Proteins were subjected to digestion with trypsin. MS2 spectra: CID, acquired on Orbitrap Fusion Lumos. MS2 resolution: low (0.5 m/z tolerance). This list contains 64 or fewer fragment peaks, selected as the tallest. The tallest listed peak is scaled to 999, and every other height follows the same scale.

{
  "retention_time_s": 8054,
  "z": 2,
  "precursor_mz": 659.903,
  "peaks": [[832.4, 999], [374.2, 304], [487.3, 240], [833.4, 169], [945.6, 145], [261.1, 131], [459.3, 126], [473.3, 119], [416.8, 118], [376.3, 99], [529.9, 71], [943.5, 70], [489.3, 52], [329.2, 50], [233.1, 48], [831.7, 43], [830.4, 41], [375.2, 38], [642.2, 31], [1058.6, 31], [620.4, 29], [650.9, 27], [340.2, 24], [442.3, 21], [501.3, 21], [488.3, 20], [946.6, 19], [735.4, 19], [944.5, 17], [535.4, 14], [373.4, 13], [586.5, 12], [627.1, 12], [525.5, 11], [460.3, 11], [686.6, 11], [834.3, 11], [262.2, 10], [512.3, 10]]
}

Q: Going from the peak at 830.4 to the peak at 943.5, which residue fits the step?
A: A gap of 113.1 fits leucine or isoleucine (L/I), residue mass 113.1.

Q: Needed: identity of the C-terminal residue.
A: K, lysine.

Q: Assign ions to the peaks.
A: {"233.1": "a2", "261.1": "b2", "374.2": "b3", "375.2": "b3 iso1", "376.3": "y1", "416.8": "y5²⁺", "459.3": "a4", "473.3": "y6²⁺", "487.3": "b4", "488.3": "b4 iso1", "489.3": "y2", "529.9": "y7²⁺", "620.4": "y3", "650.9": "p-H2O²⁺", "830.4": "b7", "832.4": "y5", "833.4": "y5 iso1", "943.5": "b8", "944.5": "b8 iso1", "945.6": "y6", "946.6": "y6 iso1", "1058.6": "y7"}

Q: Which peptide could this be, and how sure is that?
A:
1. FLILPDMLK[TMT6plex] (prob. 99%)

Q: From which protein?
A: Small nuclear ribonucleoprotein Sm D3 (SNRPD3, P62318), residues 70 to 78.

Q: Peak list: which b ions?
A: b2, b3, b4, b7 and b8.